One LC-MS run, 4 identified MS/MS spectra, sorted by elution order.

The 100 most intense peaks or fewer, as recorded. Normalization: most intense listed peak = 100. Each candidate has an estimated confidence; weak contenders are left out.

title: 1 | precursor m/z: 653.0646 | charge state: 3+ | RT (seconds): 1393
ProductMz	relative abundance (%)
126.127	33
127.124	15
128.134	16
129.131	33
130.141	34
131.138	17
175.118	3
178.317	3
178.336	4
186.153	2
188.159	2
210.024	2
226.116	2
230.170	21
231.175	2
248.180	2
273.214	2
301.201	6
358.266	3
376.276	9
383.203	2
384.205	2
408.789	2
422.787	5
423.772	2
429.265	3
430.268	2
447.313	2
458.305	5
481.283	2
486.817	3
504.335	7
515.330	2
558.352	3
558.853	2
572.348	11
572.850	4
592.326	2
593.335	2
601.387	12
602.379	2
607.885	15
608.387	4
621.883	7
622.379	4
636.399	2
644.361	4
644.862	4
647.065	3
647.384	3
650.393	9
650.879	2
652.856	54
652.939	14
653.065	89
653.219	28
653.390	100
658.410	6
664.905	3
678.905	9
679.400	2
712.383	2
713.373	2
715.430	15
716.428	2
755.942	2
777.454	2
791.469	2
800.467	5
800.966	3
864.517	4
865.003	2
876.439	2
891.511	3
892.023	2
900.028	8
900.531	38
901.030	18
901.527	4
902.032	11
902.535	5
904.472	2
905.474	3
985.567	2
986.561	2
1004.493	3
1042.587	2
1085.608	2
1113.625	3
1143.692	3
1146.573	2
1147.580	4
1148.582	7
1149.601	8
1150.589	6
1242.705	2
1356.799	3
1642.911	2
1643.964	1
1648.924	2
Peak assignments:
376.276 y1
447.313 y2
504.335 y3
601.387 y4
301.201 y4²⁺
658.410 y5
715.430 y6
985.567 y10
1042.587 y11
1113.625 y12
800.467 y14²⁺
358.266 b1
422.787 b3²⁺
458.305 b4²⁺
486.817 b5²⁺
515.330 b6²⁺
1143.692 b8
572.348 b8²⁺
621.883 b9²⁺
650.393 b10²⁺
1356.799 b11
678.905 b11²⁺
755.942 b13²⁺
647.065 parent-H2O³⁺
647.384 parent-NH3³⁺
653.065 parent³⁺
230.170 whole tag
126.127 reporter ion
127.124 reporter ion
128.134 reporter ion
129.131 reporter ion
130.141 reporter ion
131.138 reporter ion
231.175 whole tag 13C
572.850 b8²⁺ 13C
622.379 b9²⁺ 13C
716.428 y6 13C
800.966 y14²⁺ 13C
Suggested sequence: [TMT6plex]-KK[TMT6plex]EAGGGGVGGPGAK[TMT6plex], probability 95%
Molecular formula: C77[13C]12H152N21[15N]3O24
Mass error: -0.3 ppm
Cleavages seen: 12 of 14
Taxon: Homo sapiens

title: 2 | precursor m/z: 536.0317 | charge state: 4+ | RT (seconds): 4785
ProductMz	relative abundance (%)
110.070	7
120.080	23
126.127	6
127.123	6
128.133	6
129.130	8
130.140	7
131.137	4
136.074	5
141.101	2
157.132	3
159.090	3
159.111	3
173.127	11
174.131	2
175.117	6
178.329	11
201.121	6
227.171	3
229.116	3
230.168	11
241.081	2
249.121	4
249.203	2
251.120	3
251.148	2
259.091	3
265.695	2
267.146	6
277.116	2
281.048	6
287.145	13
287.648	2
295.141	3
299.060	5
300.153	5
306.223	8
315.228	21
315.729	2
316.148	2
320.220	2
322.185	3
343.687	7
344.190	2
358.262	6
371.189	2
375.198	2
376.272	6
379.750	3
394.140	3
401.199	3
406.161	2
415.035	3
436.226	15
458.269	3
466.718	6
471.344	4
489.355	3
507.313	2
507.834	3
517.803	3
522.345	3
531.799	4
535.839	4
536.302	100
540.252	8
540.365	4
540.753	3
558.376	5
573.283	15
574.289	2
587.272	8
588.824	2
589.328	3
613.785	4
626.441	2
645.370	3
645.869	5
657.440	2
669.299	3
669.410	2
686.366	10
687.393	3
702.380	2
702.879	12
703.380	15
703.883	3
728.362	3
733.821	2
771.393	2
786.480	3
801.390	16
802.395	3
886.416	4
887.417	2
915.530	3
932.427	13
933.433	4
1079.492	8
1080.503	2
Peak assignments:
175.117 y1
322.185 y2
436.226 y3
573.283 y4
287.145 y4²⁺
686.366 y5
343.687 y5²⁺
801.390 y6
401.199 y6²⁺
932.427 y7
466.718 y7²⁺
1079.492 y8
540.252 y8²⁺
613.785 y9²⁺
471.344 b2
558.376 b3
657.440 b4
786.480 b5
915.530 b6
458.269 b6²⁺
531.799 b7²⁺
728.362 b10²⁺
669.299 y10-H2O²⁺
733.821 y11-H2O²⁺
227.171 b2-H2O²⁺
540.365 b3-H2O
320.220 b4-H2O²⁺
173.127 internal-LS-CO
201.121 internal-LS
229.116 internal-VE
241.081 internal-EE-H2O
249.121 internal-EF-CO
251.148 internal-LH
259.091 internal-EE
267.146 internal-FF-CO
277.116 internal-EF
295.141 internal-FF
316.148 internal-SVE
394.140 internal-FMD
110.070 H immonium
120.080 F immonium
230.168 whole tag
126.127 reporter ion
127.123 reporter ion
128.133 reporter ion
129.130 reporter ion
130.140 reporter ion
131.137 reporter ion
174.131 internal-LS-CO 13C
287.648 y4²⁺ 13C
344.190 y5²⁺ 13C
540.753 y8²⁺ 13C
574.289 y4 13C
802.395 y6 13C
933.433 y7 13C
1080.503 y8 13C
Suggested sequence: K[TMT6plex]LSVEEFFMDLHNFR, probability 95%
Molecular formula: C96[13C]4H150N23[15N]O26S
Mass error: -0.1 ppm
Cleavages seen: 13 of 14
Taxon: Homo sapiens

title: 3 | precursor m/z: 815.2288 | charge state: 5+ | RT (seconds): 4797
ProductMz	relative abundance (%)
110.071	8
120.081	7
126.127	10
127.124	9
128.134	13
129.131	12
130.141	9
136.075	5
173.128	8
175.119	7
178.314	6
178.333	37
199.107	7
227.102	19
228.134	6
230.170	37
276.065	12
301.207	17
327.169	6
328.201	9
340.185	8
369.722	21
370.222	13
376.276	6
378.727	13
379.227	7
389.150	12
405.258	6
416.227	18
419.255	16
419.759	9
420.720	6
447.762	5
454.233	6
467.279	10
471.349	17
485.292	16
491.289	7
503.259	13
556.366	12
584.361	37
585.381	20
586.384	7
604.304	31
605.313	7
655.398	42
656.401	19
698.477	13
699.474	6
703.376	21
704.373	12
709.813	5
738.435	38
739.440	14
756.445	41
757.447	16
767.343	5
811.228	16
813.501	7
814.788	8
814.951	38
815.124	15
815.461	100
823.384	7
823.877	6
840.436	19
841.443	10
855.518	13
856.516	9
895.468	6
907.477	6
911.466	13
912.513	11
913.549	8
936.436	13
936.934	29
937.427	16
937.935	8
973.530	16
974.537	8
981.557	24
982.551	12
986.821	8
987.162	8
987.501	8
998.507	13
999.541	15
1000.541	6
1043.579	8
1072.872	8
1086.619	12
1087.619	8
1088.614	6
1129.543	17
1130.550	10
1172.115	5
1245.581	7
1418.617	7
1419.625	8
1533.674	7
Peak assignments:
175.119 y1
416.227 y4
503.259 y5
604.304 y6
703.376 y7
840.436 y8
420.720 y8²⁺
911.466 y9
998.507 y10
1129.543 y11
1418.617 y14
709.813 y14²⁺
823.384 y16²⁺
936.436 y18²⁺
301.207 b1
485.292 b3
584.361 b4
655.398 b5
756.445 b6
855.518 b7
467.279 b3-H2O
738.435 b6-H2O
981.557 b9-H2O
556.366 a4
811.228 parent-NH3⁵⁺
199.107 internal-PE-CO
227.102 internal-PE
228.134 internal-LN
276.065 internal-C[Carbamidomethyl]D
340.185 internal-IPE
389.150 internal-IC[Carbamidomethyl]D
454.233 internal-PEIN
471.349 internal-LK[TMT6plex]
698.477 internal-LNLK[TMT6plex]
110.071 H immonium
230.170 whole tag
126.127 reporter ion
127.124 reporter ion
128.134 reporter ion
129.131 reporter ion
130.141 reporter ion
605.313 y6 13C
656.401 b5 13C
704.373 y7 13C
739.440 b6-H2O 13C
757.447 b6 13C
841.443 y8 13C
856.516 b7 13C
936.934 y18²⁺ 13C
937.427 y18²⁺ 13C2
937.935 y18²⁺ 13C3
1130.550 y11 13C
1419.625 y14 13C
Suggested sequence: [TMT6plex]-APSVATVGSIC[Carbamidomethyl]DLNLK[TMT6plex]IPEINSSDMSAHVTSPSGR at M+3, probability 95%
Molecular formula: C167[13C]8H292N46[15N]2O58S2
Cleavages seen: 18 of 34
Taxon: Homo sapiens

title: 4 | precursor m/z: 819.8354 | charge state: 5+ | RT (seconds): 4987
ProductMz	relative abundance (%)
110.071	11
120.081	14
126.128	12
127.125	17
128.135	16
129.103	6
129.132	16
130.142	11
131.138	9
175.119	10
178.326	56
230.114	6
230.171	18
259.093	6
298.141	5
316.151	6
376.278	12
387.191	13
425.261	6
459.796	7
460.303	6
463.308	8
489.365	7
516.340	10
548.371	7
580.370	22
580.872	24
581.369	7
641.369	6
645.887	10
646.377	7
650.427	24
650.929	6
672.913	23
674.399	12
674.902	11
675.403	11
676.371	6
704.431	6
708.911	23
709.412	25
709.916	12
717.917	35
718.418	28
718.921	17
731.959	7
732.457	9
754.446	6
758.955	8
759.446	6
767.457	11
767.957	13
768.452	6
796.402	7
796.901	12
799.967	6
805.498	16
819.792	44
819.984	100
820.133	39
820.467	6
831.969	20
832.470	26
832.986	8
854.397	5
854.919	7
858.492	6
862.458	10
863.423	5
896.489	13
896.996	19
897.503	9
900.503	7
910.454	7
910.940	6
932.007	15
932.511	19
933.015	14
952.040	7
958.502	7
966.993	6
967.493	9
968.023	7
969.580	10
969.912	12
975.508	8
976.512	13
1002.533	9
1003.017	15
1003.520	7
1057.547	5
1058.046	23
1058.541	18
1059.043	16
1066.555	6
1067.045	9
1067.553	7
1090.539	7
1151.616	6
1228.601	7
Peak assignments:
175.119 y1
425.261 y3
676.371 y5
975.508 y8
1090.539 y9
796.402 y13²⁺
910.454 y15²⁺
966.993 y16²⁺
1002.533 y17²⁺
1066.555 y18²⁺
1151.616 y20²⁺
805.498 b3
459.796 b4²⁺
516.340 b5²⁺
580.370 b6²⁺
645.887 b7²⁺
674.399 b8²⁺
717.917 b9²⁺
767.457 b10²⁺
831.969 b11²⁺
896.489 b12²⁺
932.007 b13²⁺
958.502 y8-NH3
1057.547 y18-H2O²⁺
1058.046 y18-NH3²⁺
708.911 b9-H2O²⁺
709.412 b9-NH3²⁺
298.141 internal-SVE-H2O
316.151 internal-SVE
110.071 H immonium
230.171 whole tag
126.128 reporter ion
127.125 reporter ion
128.135 reporter ion
129.132 reporter ion
130.142 reporter ion
131.138 reporter ion
580.872 b6²⁺ 13C
581.369 b6²⁺ 13C2
674.902 b8²⁺ 13C
675.403 b8²⁺ 13C2
709.916 b9-NH3²⁺ 13C
718.418 b9²⁺ 13C
718.921 b9²⁺ 13C2
767.957 b10²⁺ 13C
768.452 b10²⁺ 13C2
796.901 y13²⁺ 13C
832.470 b11²⁺ 13C
896.996 b12²⁺ 13C
897.503 b12²⁺ 13C2
932.511 b13²⁺ 13C
933.015 b13²⁺ 13C2
967.493 y16²⁺ 13C
976.512 y8 13C
1058.541 y18-NH3²⁺ 13C
1059.043 y18-NH3²⁺ 13C2
Suggested sequence: [TMT6plex]-K[TMT6plex]M[Oxidation]ALIQMGSVEEAVQALIDLHNHDLGENHHLR at M+2, probability 98%
Molecular formula: C171[13C]8H292N50[15N]2O53S2
Cleavages seen: 21 of 31
Taxon: Homo sapiens

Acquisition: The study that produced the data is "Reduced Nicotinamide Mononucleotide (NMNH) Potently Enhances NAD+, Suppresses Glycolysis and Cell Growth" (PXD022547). Sample source (organism): Homo sapiens. Proteolytic enzyme: trypsin. Which instrument and fragmentation? Orbitrap Fusion Lumos and HCD.